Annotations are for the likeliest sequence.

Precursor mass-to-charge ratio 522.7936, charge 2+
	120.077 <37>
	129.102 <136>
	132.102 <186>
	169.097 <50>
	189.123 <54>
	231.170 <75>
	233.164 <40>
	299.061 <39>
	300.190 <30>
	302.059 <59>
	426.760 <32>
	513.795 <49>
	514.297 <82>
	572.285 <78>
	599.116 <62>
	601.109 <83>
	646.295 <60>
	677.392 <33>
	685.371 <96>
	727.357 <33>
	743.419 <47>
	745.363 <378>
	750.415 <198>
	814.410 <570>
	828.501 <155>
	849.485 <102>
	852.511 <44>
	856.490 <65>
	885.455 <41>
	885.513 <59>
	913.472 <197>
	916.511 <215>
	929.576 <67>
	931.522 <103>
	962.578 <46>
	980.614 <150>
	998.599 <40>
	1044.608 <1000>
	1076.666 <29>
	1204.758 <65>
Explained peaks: y1 +L at 132.102; y2 +V at 231.170; b5 at 572.285; b6 +L at 685.371; b7 +E at 814.410; b8 +V at 913.472; b7-CH4SO at 750.415; b8-CH4SO at 849.485
Suggested sequence: KPM[Oxidation]QALEVL
Confidence: 98%
Modified residues: oxidation on M3 | Calculated mass: 1043.5685 Da | Cleavages seen: 4 of 8 | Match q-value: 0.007 | Protein: Separin (ESPL1, Q14674) | Neutral mass: 1043.573 Da | Residues whose order the peaks leave open: K1-A5

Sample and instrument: Biological source: Homo sapiens. Sample conditions: strain: C1R.B*07:02; material: B-lymphoblastoid cells; genotype: transfected with HLA-B*07:02; treatment: uninfected; extract: HLA class I peptides immunopurified with W6/32 antibody; fraction: pool 3. Undigested sample; no protease applied. Acquired on Q Exactive.